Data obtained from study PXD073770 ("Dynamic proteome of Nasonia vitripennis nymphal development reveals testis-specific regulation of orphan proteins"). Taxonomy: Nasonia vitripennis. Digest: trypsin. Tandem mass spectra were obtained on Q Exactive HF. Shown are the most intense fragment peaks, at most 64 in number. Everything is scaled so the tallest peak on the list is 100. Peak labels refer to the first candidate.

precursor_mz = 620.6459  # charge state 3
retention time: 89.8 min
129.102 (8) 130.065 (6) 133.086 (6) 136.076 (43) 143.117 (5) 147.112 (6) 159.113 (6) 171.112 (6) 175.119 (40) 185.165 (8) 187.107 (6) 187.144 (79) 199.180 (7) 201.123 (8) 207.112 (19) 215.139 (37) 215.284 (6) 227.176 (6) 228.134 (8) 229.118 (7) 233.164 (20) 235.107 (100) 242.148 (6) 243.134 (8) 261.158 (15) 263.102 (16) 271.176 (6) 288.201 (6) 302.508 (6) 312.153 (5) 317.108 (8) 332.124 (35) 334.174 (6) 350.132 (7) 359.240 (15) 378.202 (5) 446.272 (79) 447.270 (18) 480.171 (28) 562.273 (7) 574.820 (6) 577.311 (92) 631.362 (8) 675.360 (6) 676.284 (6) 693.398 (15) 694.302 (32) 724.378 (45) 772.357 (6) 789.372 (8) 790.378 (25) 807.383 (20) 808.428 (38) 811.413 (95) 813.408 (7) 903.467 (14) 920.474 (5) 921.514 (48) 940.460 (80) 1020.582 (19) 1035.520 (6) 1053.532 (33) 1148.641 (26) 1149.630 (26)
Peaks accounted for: [(175.119, "y1+ +R"), (288.201, "y2+ +I"), (359.240, "y3+ +A"), (446.272, "y4+ +S"), (577.311, "y5+ +M"), (724.378, "y6+ +F"), (811.413, "y7+ +S"), (940.460, "y8+ +E"), (1053.532, "y9+ +L"), (215.139, "b2+ +TL"), (378.202, "b3+ +Y"), (694.302, "b6+ +SND"), (807.383, "b7+ +L"), (920.474, "b8+ +L"), (271.176, "y2-NH3+"), (1035.520, "y9-H2O+"), (574.820, "y10-H2O++"), (676.284, "b6-H2O+"), (789.372, "b7-H2O+"), (187.144, "a2+"), (199.180, "int. LL-CO"), (201.123, "int. DL-CO"), (207.112, "int. SF-CO"), (227.176, "int. LL"), (229.118, "int. DL"), (235.107, "int. SF"), (243.134, "int. LE"), (317.108, "int. SND"), (480.171, "int. YSND"), (136.076, "immonium Y")]
Peptide: TLYSNDLLESFMSAIR
Certainty: very strong
Modified residues: none; Calculated mass: 1858.9135 Da; Precursor error: +1.3 ppm; Backbone bonds with an ion: 12 of 15; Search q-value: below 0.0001; Observed mass: 1858.916 Da
Likely also present: DFSVFLGAVIDATAFKR, charge 3, m/z 619.67; its peaks: b2+ 263.102, b3+ 350.132, y6+ 693.398, y7+ 808.428, y8+ 921.514, y9+ 1020.582, y11+ 1148.641